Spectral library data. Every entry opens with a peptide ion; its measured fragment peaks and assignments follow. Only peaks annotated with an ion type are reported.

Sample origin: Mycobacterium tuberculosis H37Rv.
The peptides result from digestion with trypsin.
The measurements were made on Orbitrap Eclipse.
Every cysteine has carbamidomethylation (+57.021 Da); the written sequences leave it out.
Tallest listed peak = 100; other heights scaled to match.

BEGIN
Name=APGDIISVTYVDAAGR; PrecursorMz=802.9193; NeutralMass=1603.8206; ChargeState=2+
m/z	Rel. Int.	assignment
136.08	43	immonium Y
141.10	18	a2
169.10	18	b2
175.12	70	y1
226.12	28	b3
270.11	39	internal PGD
341.15	31	b4
374.21	27	y4
383.19	12	internal PGDI
426.24	13	a5
454.23	14	b5
852.42	19	y8
854.46	100	b9
1038.53	45	y10
1151.61	28	y11
END
Estimated confidence: 0.98

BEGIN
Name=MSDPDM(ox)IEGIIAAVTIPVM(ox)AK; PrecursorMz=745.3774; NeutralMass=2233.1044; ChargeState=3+
m/z	Rel. Int.	assignment
129.10	5	y1-18
157.13	4	internal IA-28
169.13	5	internal PV-28
185.13	6	internal IA
187.14	6	internal TI-28
197.13	7	internal PV
201.12	5	y2-17
211.14	4	internal IP
215.14	3	internal TI
242.15	5	internal AAV
254.15	7	internal AVT-18
256.17	4	internal IAA
272.16	4	internal AVT
301.19	7	y3-64
334.11	4	b3
344.16	15	internal PVM(ox)
360.12	9	internal PDM(ox)
365.19	14	y3
415.20	7	internal PVM(ox)A
473.21	6	internal PDM(ox)I
497.31	45	y5-64
561.31	100	y5
602.25	5	internal PDM(ox)IE
610.39	6	y6-64
659.27	5	internal PDM(ox)IEG
674.39	19	y6
693.22	7	b6
711.44	15	y7-64
775.44	36	y7
806.31	8	b7
810.51	7	y8-64
874.51	15	y8
881.54	7	y9-64
935.35	8	b8
945.54	13	y9
992.37	35	b9
1016.58	8	y10
1041.46	4	b10-64
1087.45	8	b10-18
1105.46	51	b10
1218.54	7	b11
1289.59	4	b12
END
Estimated confidence: 0.95
Also possible: M(ox)SDPDMIEGIIAAVTIPVM(ox)AK (prob. 0.05)

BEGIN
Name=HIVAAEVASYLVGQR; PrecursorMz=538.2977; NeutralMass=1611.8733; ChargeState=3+
m/z	Rel. Int.	assignment
110.07	15	immonium H
136.08	100	immonium Y
175.12	16	y1
223.16	9	a2
249.16	58	internal YL-28
251.15	11	b2
277.16	17	internal YL
332.21	7	b3-18
350.22	6	b3
360.20	33	y3
360.71	6	b7^2
421.26	7	b4
430.74	6	b9-18^2
459.27	43	y4
492.29	15	b5
572.36	35	y5
621.34	57	b6
692.41	5	a7
720.41	24	b7
735.42	17	y6
791.45	7	b8
822.45	33	y7
860.47	20	b9-18
878.47	6	b9
893.49	15	y8
END
Estimated confidence: 0.99